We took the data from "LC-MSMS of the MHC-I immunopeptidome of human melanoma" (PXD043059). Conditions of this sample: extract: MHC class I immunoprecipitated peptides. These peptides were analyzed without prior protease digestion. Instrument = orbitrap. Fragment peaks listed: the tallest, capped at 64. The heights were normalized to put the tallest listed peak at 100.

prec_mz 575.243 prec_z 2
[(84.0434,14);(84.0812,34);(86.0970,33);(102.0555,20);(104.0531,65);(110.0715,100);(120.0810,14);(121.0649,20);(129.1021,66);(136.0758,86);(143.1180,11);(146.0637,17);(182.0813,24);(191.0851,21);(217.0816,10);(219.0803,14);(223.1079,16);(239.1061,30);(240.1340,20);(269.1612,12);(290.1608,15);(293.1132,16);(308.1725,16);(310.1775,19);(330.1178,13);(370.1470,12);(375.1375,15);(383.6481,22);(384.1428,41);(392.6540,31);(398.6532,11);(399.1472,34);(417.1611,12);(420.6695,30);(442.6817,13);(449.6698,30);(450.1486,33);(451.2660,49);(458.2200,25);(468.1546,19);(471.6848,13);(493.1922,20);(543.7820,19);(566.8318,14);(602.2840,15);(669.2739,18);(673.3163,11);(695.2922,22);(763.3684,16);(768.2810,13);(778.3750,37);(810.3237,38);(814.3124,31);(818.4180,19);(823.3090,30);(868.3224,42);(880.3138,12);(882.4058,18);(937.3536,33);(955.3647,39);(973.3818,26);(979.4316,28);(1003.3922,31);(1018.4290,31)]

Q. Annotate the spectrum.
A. imm(Y) = 136.08 | imm(M) = 104.05 | imm(K-NH3) = 84.08 | y8 = 1018.43 | y1 = 182.08 | a2 = 191.09 | imm(E) = 102.06 | y2 = 310.18 | y4 = 602.28 | b2 = 219.08 | imm(E-H2O) = 84.04 | b3-H2O = 330.12 | y5 = 673.32

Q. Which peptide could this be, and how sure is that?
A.
* MSEEAYEKY (prob. 99%)

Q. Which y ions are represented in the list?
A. y1, y2, y4, y5 and y8.

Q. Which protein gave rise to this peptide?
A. Glycine cleavage system H protein, mitochondrial (GCSH, P23434), residues 159 to 167.